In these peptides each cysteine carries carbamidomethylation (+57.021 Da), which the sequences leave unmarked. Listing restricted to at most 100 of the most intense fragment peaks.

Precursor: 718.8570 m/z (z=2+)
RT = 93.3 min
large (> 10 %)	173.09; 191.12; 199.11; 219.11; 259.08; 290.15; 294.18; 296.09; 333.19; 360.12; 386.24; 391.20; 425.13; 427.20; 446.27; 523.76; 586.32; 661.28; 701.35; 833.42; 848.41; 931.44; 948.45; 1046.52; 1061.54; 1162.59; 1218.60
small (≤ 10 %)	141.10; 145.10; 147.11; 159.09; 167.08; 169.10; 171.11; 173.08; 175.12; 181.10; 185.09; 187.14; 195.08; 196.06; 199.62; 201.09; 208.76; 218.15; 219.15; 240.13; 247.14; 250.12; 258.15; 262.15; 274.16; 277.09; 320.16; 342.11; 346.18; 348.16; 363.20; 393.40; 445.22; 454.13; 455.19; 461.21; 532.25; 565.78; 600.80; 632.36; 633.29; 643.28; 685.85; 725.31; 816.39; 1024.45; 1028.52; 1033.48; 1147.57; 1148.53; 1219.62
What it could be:
  AFATPTFDAEPAAK (prob. 0.99)
Modified residues: none
Elemental formula: C66H97N15O21
Calculated monoisotopic mass: 1435.6983 Da
Matched intensity: 60%
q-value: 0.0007
Source protein: FliG protein (fliG, Q6MPH8)
Location: 225-238
Observed mass: 1435.699 Da
Cleavage: one end was not made by the enzyme
Order not fixed by the main ion series: A1-F2, P5-T6, A9-E10
Interpreted peaks:
1046.52 y10
219.11 b2
386.24 y4
191.12 a2
290.15 b3
523.76 y10 2+
848.41 y8
661.28 internal PTFDAE
173.09 internal AT
701.35 y7
931.44 y9-H2O
391.20 b4
1218.60 y12
199.11 internal TP
586.32 y6
147.11 y1
169.10 internal PA
240.13 internal PAA
363.20 a4
1147.57 y11
145.10 internal AT-CO
346.18 internal PTF
1028.52 y10-H2O
320.16 internal FAT
565.78 y11-NH3 2+
171.11 internal TP-CO
218.15 y2
1148.53 b11
1033.48 b10-H2O
600.80 y12-H2O 2+
141.10 internal PA-CO
201.09 internal AE
181.10 internal TP-H2O
262.15 a3

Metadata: Experimental condition: organism: Bdellovibrio bacteriovorus; material: cells; extract: whole cell extract; method: Q Exactive, HCD, 120 min gradient. Cleavage enzyme: trypsin. Fragmentation: HCD.